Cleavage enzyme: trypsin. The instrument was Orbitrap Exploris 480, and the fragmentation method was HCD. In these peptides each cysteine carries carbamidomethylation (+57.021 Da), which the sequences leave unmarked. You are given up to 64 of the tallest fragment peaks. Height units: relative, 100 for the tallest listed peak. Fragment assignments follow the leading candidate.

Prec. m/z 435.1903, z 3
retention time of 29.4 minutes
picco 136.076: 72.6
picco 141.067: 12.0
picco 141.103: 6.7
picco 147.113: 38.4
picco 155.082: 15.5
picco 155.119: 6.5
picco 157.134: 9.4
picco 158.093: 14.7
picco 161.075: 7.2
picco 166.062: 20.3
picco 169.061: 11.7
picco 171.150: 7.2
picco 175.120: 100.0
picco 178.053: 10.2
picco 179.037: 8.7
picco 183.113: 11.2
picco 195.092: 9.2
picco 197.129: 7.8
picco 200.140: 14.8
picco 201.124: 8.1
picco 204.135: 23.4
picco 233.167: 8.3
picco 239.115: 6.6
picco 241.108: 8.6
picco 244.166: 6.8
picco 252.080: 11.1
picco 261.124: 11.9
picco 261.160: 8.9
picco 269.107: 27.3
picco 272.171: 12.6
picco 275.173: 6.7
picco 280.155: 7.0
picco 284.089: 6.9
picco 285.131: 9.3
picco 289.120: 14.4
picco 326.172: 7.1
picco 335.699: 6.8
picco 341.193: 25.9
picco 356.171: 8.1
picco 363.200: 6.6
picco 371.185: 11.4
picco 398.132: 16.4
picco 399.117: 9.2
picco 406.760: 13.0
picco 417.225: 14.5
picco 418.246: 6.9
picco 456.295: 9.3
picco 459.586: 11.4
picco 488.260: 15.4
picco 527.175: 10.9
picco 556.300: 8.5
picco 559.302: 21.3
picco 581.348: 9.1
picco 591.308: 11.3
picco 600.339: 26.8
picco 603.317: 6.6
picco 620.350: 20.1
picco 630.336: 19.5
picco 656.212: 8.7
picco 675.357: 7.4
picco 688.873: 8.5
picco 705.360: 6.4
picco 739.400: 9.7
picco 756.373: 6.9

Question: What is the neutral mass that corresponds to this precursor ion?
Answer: Mass (neutral) 1302.549 Da, computed as (m/z − 1.00728) × 3.

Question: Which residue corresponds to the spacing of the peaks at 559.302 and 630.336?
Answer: The two peaks differ by 71.034; this matches alanine (A), residue mass 71.037.

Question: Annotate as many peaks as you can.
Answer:
| m/z | ion |
|---|---|
| 147.113 | y1+ +K |
| 204.135 | y2+ +G |
| 341.193 | y3+ +H |
| 488.260 | y4+ +F |
| 559.302 | y5+ +A |
| 280.155 | y5++ |
| 630.336 | y6+ +A |
| 371.185 | y7-H2O++ |
| 169.061 | b2-NH3+ |
| 284.089 | b3-NH3+ |
| 398.132 | b4-H2O+ |
| 399.117 | b4-NH3+ |
| 527.175 | b5-H2O+ |
| 656.212 | b6-H2O+ |
| 158.093 | a2+ |
| 356.171 | int(AFH) |

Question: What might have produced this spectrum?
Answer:
1) QGDDEEAAFHGK (confidence 0.99)